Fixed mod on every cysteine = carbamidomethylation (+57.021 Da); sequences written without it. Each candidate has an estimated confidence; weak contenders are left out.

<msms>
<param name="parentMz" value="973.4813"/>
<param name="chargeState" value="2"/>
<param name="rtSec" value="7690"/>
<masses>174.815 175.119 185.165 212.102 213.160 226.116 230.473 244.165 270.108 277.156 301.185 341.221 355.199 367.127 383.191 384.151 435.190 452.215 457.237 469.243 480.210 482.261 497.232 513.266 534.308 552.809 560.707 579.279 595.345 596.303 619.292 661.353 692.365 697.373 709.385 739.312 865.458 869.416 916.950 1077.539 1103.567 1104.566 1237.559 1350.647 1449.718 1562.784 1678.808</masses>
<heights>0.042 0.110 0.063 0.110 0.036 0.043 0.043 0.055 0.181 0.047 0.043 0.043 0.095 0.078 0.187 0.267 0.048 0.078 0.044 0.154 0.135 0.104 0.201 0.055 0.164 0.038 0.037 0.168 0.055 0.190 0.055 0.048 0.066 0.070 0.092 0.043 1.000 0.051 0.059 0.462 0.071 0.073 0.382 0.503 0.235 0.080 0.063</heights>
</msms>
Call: NPGDIVLCPDPAYPVYR
Assignment confidence: secure, 99%
Alternatives: nothing close
Formula: C88H132N22O26S | Calculated monoisotopic mass: 1944.9404 Da | Protein match: LL-diaminopimelate aminotransferase (dapL, O66630) | Residues: 115-131 | Observed mass: 1944.948 Da | Specificity: one end was not made by the enzyme | Order not shown by the fragments: N1-P2, G3-D4, P9-D10, P11-A12, P14-Y16
Peaks accounted for:
865.458,y7
1350.647,y11
1077.539,y9
1237.559,y10
384.151,b4
1449.718,y12
497.232,b5
596.303,b6
383.191,int. PGDI
270.108,int. PGD
579.279,b6-NH3
534.308,y4
469.243,a5
480.210,b5-NH3
212.102,b2
175.119,y1
482.261,int. PGDIV
709.385,b7
1562.784,y13
367.127,b4-NH3
697.373,y5
692.365,b7-NH3
185.165,int. IV-CO
619.292,y10²⁺
595.345,int. PGDIVL
869.416,b8
213.160,int. IV

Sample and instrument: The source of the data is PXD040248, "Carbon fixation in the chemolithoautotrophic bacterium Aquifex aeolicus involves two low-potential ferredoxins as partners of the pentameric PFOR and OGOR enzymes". This one is from Aquifex aeolicus. Conditions of this sample: strain: VF5; material: cells; medium: SME mineral medium with thiosulfate under H2/CO2; time: late exponential phase; extract: total protein extract (5% SDS), S-Trap digestion. Proteolysis was carried out with trypsin. MS2 spectra: HCD, acquired on Q Exactive.